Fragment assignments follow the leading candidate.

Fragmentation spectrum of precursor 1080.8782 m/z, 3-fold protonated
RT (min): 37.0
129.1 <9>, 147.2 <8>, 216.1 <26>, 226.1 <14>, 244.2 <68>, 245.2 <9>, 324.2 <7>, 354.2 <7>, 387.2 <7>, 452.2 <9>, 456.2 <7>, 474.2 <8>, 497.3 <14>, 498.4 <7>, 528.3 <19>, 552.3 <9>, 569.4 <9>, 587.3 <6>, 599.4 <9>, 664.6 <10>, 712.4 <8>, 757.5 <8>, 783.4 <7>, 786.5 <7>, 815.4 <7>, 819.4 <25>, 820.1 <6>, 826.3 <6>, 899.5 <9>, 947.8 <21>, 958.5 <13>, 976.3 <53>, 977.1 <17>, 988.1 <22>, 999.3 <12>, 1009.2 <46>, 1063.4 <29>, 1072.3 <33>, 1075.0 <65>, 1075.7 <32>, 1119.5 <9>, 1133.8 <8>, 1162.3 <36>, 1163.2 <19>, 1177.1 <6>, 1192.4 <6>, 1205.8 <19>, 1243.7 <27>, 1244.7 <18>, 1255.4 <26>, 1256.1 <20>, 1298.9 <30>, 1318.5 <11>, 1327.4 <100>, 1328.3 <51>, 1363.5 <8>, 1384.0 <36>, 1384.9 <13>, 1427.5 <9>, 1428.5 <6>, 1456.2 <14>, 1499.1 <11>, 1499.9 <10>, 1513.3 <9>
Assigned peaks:
mz,ion
147.2,y1 +K
244.2,y2 +P
497.3,y5 +PGV
786.5,y8 +TST
899.5,y9 +I
664.6,y13++
976.3,y19++
1162.3,y23++
1255.4,y25++ +SV
1298.9,y26++ +S
1327.4,y27++ +G
1384.0,y28++ +L
1427.5,y29++ +S
1456.2,y30++ +G
1009.2,y31+++ +N
216.1,b2 +SQ
387.2,b4 +NG
474.2,b5 +S
1119.5,b12
1499.1,b31++
129.1,y1-H2O
226.1,y2-H2O
456.2,b5-H2O
947.8,y18++ or b29+++
Likeliest peptide: SQNGSLGSSVMAAVGPPRSEGPHHITSTPGVPK with an M+1 precursor [tentative, 50%]
Neutral mass: 3239.613 Da (M+1 peak)

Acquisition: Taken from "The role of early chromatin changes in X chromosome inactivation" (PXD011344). The biological material was derived from Mus musculus. enzyme=trypsin. Tandem mass spectra were obtained on Orbitrap Fusion by means of HCD fragmentation. Fragment masses are of low resolution, good to about 0.5 m/z.